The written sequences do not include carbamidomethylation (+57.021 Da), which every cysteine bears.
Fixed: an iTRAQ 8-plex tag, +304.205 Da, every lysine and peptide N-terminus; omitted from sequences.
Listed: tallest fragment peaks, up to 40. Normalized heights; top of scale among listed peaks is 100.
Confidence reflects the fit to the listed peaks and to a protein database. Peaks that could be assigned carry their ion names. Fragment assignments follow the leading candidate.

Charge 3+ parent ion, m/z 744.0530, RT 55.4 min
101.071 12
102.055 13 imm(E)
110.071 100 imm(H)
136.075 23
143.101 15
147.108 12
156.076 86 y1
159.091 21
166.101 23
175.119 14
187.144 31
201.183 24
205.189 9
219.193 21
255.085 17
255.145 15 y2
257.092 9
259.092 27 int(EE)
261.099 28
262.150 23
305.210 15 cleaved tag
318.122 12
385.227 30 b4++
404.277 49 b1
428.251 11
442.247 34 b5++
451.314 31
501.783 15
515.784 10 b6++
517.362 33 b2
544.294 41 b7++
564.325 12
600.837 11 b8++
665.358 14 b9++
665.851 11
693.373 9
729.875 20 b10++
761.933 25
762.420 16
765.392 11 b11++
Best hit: VIHDNFGIEEALMTTVH [confident, 99%]
Modifications: only the fixed ones | Elemental formula: C92[13C]7H156N25[15N]O30S | Precursor error: -1.6 ppm | Intensity explained: 55% | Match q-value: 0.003 | Neutral mass: 2229.137 Da | Cleavage: one end was not made by the enzyme | Residues whose order the peaks leave open: H3-D4, L12-T15

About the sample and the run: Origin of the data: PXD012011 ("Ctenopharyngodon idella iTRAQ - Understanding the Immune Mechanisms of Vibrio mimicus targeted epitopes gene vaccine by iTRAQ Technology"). Origin (species): Ctenopharyngodon idella. The digesting enzyme was trypsin. The spectra were recorded on Q Exactive.